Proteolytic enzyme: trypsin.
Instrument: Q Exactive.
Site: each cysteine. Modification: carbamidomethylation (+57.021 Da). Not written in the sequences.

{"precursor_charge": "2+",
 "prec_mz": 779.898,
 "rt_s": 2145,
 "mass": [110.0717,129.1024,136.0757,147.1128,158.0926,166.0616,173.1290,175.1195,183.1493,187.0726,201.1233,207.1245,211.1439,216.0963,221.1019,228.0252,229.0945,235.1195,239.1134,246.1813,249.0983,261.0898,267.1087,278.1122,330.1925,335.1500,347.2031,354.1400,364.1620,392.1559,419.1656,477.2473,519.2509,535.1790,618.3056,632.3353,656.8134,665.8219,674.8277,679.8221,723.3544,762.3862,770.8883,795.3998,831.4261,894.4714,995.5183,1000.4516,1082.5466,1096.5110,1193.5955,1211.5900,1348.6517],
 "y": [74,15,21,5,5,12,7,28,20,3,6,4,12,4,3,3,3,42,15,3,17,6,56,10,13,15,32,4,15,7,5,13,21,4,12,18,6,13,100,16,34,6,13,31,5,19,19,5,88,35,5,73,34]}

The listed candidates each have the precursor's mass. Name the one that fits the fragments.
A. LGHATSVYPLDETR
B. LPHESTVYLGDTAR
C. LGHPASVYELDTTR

LPHESTVYLGDTAR (B). b and y ions with a match: 2 for A, 14 for B and 2 for C.

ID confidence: 99%
Assignments: 110.0717 [imm(H)] | 136.0757 [imm(Y)] | 158.0926 [y1-NH3] | 173.1290 [internal TV-CO] | 175.1195 [y1] | 183.1493 [a2] | 201.1233 [internal TV] | 207.1245 [internal PH-CO] | 211.1439 [b2] | 235.1195 [internal PH] | 239.1134 [internal HE-CO] | 249.0983 [internal HE-H2O] | 267.1087 [internal HE] | 330.1925 [b3-H2O] | 347.2031 [y3] | 354.1400 [internal HES] | 364.1620 [internal PHE] | 477.2473 [b4] | 519.2509 [y5] | 632.3353 [y6] | 665.8219 [y12-H2O(2+)] | 674.8277 [y12(2+)] | 723.3544 [y13(2+)] | 770.8883 [precursor-H2O(2+)] | 795.3998 [y7] | 894.4714 [y8] | 995.5183 [y9] | 1082.5466 [y10] | 1211.5900 [y11] | 1348.6517 [y12]